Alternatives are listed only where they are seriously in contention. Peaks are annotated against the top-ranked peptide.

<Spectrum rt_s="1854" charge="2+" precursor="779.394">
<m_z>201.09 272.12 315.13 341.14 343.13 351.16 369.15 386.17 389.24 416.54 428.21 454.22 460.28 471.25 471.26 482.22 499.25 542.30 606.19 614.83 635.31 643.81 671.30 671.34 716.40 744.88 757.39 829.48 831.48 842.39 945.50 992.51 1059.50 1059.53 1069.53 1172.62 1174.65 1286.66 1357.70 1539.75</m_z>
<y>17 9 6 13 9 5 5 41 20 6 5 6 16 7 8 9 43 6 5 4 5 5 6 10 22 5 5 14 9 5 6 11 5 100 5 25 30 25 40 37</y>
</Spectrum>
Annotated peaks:
m/z 1059.53: y9
m/z 499.25: b5
m/z 386.17: b4
m/z 1357.70: y12
m/z 1286.66: y11
m/z 1172.62: y10
m/z 716.40: y6
m/z 389.24: y3
m/z 201.09: b2
m/z 460.28: y4
m/z 829.48: y7
m/z 482.22: b5-NH3
m/z 272.12: b3
m/z 471.26: a5
m/z 315.13: internal EAN
m/z 369.15: b4-NH3
m/z 428.21: internal EANI
m/z 635.31: y11-NH3 2+
m/z 842.39: b8
First choice: AEANIN[Deamidated]DIQQALEK
Chance of being right: 75%
Measured neutral mass: 1556.773 Da

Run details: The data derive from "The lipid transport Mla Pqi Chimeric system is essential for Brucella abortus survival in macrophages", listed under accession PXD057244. Organism of origin: Brucella abortus. Sample conditions: material: cell lysate; extract: Strep-tag affinity pull-down of MpcA (MagStrep XT beads). Proteolytic enzyme: trypsin. The mass spectrometer used for acquisition was timsTOF Pro.